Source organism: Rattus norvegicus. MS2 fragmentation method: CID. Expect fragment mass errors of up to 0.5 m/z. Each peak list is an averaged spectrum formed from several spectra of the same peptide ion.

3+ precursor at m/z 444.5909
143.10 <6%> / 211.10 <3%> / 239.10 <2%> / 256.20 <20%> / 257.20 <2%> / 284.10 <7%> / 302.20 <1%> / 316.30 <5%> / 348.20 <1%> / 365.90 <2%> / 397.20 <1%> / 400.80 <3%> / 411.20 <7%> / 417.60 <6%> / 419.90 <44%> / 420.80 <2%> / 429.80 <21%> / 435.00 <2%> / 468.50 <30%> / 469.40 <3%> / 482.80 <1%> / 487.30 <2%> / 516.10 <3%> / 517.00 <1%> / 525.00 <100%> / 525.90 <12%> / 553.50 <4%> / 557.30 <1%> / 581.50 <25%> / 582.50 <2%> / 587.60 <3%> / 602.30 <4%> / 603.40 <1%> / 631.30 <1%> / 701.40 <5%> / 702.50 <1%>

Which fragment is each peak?
y5 at 602.30, y6 at 701.40, y8 2+ at 468.50, y9 2+ at 525.00, b2 at 284.10, b5 2+ at 316.30, a2 at 256.20, y5 13C at 603.40, y6 13C at 702.50

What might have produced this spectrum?
WPLHPVDRIAK (0.98)

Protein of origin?
Ribosomal RNA-processing protein 8 (Rrp8, Q5U4F0), residues 292 to 302.

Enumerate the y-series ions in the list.
y5, y6, y8 and y9.

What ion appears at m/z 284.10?
The ion b2 gives the peak at m/z 284.10; it corresponds to the first 2 residues (WP), charge 1+.